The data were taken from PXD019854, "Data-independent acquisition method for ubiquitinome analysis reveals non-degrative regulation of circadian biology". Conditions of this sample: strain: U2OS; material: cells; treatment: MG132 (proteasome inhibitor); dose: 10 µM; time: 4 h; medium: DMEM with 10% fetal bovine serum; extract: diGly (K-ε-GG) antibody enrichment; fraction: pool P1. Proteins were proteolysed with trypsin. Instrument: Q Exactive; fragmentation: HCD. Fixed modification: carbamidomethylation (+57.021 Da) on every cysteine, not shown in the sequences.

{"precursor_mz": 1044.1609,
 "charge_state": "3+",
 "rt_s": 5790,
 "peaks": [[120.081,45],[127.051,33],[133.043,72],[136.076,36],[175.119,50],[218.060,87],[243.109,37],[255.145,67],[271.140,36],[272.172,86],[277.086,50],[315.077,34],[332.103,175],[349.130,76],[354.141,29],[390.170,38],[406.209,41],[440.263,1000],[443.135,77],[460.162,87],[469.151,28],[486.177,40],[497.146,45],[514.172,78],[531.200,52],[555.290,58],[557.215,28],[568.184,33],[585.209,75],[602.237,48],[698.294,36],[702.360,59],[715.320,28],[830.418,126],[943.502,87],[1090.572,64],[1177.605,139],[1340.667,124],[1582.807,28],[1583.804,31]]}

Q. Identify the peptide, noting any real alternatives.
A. CGNQAAIM(ox)ELDDTLK(gg)YSFLQFDPAPR
Confidence: confident, 99%
Other possibilities: none in contention

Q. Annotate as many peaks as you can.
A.
  440.263 y4+
  332.103 b3+
  1177.605 y10+
  830.418 y7+
  1340.667 y11+
  460.162 b4+
  943.502 y8+
  218.060 b2+
  272.172 y2+
  514.172 b5-NH3+
  443.135 b4-NH3+
  585.209 b6-NH3+
  133.043 a1+
  255.145 y2-NH3+
  1090.572 y9+
  702.360 y6+
  555.290 y5+
  531.200 b5+
  175.119 y1+
  277.086 internal-M(ox)E
  602.237 b6+
  120.081 immonium F
  406.209 internal-K(gg)Y
  390.170 internal-IM(ox)E
  243.109 internal-NQ
  136.076 immonium Y
  271.140 internal-QAA
  698.294 b7-NH3+
  315.077 b3-NH3+
  1583.804 y12+ isotope
  715.320 b7+
  1582.807 y12+

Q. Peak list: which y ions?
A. y1, y2, y4, y5, y6, y7, y8, y9, y10, y11 and y12.